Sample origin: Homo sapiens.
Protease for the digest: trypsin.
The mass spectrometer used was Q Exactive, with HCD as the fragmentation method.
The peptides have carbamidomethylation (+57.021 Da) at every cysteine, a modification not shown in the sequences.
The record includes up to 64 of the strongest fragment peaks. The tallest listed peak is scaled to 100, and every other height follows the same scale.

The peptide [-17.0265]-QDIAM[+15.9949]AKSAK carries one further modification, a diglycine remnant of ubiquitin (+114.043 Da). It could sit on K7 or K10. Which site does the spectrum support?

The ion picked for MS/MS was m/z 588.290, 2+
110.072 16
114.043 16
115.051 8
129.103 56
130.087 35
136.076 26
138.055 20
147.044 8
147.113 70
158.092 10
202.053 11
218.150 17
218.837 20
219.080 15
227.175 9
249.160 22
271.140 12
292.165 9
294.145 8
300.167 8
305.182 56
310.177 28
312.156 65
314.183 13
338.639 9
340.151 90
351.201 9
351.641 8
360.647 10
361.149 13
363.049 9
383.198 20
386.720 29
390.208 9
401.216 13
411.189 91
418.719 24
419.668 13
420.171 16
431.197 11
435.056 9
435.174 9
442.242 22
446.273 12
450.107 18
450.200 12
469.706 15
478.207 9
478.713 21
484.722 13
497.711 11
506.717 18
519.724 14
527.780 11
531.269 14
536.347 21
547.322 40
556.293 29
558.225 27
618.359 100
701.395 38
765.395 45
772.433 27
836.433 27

The modification is assigned to K7: [-17.0265]-QDIAM[+15.9949]AK[+114.0429]SAK. Judged by y1 at 147.113, y2 at 218.150 and y3 at 305.182, the fit is to K7 and not to K10.

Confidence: 0.99
Matched peaks:
m/z 147.113: y1
m/z 218.150: y2
m/z 305.182: y3
m/z 547.322: y4
m/z 618.359: y5
m/z 765.395: y6
m/z 383.198: y6++
m/z 836.433: y7
m/z 418.719: y7++
m/z 340.151: b3
m/z 411.189: b4
m/z 558.225: b5
m/z 129.103: y1-H2O
m/z 130.087: y1-NH3
m/z 701.395: y6-CH4SO
m/z 351.201: y6-CH4SO++
m/z 772.433: y7-CH4SO
m/z 386.720: y7-CH4SO++
m/z 312.156: a3
m/z 556.293: precursor-CH4SO++
m/z 219.080: internal AM[+15.9949]
m/z 314.183: internal AK[+114.0429]
m/z 401.216: internal AK[+114.0429]S